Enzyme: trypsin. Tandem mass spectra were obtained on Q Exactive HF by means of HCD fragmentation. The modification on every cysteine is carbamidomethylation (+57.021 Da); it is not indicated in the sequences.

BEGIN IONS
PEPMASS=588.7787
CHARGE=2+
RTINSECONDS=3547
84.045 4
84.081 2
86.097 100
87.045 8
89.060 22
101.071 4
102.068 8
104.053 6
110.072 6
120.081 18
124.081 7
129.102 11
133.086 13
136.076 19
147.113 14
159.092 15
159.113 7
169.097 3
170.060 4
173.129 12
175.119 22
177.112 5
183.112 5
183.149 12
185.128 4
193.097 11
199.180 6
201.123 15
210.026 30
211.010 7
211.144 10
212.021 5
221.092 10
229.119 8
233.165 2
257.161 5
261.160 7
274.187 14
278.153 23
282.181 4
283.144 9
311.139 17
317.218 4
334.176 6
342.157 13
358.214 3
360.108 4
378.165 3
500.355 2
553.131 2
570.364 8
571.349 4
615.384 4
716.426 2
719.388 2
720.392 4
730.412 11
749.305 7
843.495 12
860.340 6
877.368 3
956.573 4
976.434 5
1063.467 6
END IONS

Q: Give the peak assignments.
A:
342.157 y2
749.305 y5
877.368 y6
976.434 y7
1063.467 y8
201.123 b2
860.340 y6-NH3
183.112 b2-H2O
282.181 b3-H2O
173.129 a2
84.045 immonium E-H2O
86.097 immonium L/I
101.071 immonium Q
104.053 immonium M
110.072 immonium H
120.081 immonium F
159.092 immonium W

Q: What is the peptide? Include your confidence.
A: ISVQEMFHW
Reliability: confident, 99%